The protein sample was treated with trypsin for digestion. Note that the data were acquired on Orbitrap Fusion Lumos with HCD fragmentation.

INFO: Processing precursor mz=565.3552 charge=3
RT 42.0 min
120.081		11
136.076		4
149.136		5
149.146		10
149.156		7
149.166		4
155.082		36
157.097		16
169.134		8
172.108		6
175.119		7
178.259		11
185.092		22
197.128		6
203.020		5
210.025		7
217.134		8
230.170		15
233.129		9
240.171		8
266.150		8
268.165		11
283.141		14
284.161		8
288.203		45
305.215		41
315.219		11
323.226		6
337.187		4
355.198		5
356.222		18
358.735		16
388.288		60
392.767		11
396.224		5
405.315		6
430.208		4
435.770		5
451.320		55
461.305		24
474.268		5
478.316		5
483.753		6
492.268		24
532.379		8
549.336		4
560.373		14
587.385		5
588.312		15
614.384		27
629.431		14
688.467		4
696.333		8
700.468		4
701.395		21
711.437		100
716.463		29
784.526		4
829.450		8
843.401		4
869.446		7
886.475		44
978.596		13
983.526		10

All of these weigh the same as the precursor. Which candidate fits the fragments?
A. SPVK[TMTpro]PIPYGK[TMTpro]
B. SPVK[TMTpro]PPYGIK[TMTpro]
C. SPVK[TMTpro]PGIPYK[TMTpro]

C: SPVK[TMTpro]PGIPYK[TMTpro]. b and y ions with a match: 6 for A, 6 for B and 10 for C.

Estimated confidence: firm, 99%
Ion assignments:
y3 711.437
y1 451.320
intact tag 305.215
b4 716.463
y2 614.384
b2 185.092
y3^2 356.222
a2 157.097
b4^2 358.735
internal-PVK[TMTpro] 629.431
y6 978.596
internal-PGI 268.165
b3 284.161
b3-H2O 266.150
b6^2 435.770
internal-K[TMTpro]PG 587.385
a4 688.467
internal-K[TMTpro]PGI 700.468
imm Y 136.076